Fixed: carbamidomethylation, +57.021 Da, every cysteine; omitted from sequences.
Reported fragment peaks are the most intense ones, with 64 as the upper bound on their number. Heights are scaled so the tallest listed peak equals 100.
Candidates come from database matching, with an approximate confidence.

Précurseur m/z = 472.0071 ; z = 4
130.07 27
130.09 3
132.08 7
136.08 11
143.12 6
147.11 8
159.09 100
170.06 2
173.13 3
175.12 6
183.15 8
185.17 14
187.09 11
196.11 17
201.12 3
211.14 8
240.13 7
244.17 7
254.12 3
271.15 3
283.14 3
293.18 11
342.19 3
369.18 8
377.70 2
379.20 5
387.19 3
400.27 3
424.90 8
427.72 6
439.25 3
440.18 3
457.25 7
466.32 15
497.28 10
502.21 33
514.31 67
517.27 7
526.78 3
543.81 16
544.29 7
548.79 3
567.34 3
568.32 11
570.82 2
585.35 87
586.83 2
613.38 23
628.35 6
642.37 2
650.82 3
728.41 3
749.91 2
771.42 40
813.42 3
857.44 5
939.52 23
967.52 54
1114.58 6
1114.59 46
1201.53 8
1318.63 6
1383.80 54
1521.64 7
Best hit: [Formyl]-TKEDVRPIFWANRPK
Conf.: 90%
Alternatives: n/a
Mods: formylation on the N-terminus | Formula: C86H133N25O23 | Monoisotopic mass: 1884.0006 Da | Precursor mass error: -0.7 ppm | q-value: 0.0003 | Order not shown by the fragments: T1-E3, V5-R6
Peak identities: 159.09 -> Imm-W, 585.35 -> y5, 514.31 -> y4, 1383.80 -> y11, 967.52 -> b8, 1114.59 -> b9, 771.42 -> y6, 502.21 -> b4, 939.52 -> a8, 466.32 -> int(VRPI), 568.32 -> y5-NH3, 293.18 -> y5++, 497.28 -> y4-NH3, 183.15 -> int(PI-CO), 147.11 -> y1, 369.18 -> b3-H2O, 211.14 -> int(PI), 240.13 -> b2-H2O, 244.17 -> y2, 544.29 -> int(PIFW), 427.72 -> b7++, 379.20 -> b6++, 387.19 -> b3, 271.15 -> int(NR), 342.19 -> int(ANR), 130.09 -> y1-NH3, 548.79 -> b9-H2O++, 400.27 -> y3, 377.70 -> y6-NH3++, 749.91 -> y12++

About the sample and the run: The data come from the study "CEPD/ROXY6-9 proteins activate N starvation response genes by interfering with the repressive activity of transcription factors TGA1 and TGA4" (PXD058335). Material from Arabidopsis thaliana was analysed. Sample details: strain: Col-0; material: root; treatment: biotin 150 µM, 1 h; extract: streptavidin pull-down of biotinylated proteins. Cleaved with trypsin. Instrument: Q Exactive HF. Peaks come from MaxQuant's processed lists, in which most multiply charged fragments are given as 1+.